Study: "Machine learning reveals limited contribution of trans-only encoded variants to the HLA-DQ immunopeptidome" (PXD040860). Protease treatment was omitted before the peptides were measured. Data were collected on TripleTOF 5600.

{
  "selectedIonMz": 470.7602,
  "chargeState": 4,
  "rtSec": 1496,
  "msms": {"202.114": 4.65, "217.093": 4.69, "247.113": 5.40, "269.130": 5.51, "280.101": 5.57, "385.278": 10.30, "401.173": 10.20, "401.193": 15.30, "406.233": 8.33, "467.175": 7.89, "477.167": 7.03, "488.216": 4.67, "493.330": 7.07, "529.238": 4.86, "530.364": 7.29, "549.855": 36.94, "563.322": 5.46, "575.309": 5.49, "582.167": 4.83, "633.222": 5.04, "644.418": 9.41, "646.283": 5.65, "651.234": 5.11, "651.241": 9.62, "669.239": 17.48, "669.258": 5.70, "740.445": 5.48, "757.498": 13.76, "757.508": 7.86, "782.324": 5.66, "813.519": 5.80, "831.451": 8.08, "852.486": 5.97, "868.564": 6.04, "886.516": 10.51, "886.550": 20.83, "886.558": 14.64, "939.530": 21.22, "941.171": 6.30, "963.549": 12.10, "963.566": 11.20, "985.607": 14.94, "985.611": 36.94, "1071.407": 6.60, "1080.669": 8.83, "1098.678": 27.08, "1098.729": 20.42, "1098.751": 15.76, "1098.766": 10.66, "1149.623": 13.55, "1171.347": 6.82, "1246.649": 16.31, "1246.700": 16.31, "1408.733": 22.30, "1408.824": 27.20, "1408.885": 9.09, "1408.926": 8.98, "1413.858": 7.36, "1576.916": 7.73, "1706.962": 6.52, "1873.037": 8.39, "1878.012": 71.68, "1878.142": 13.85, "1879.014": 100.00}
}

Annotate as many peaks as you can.
m/z 644.418: y5
m/z 757.508: y6
m/z 886.550: y7
m/z 985.611: y8
m/z 549.855: y9(2+)
m/z 1413.858: y12
m/z 1576.916: y13
m/z 467.175: b4
m/z 669.239: b6
m/z 782.324: b7
m/z 651.234: b6-H2O

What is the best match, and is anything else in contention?
1. SSEYDSILVEINKRVK 0.99

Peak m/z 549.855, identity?
The peak at m/z 549.855 is y9(2+): the last 9 residues (LVEINKRVK), charge 2+.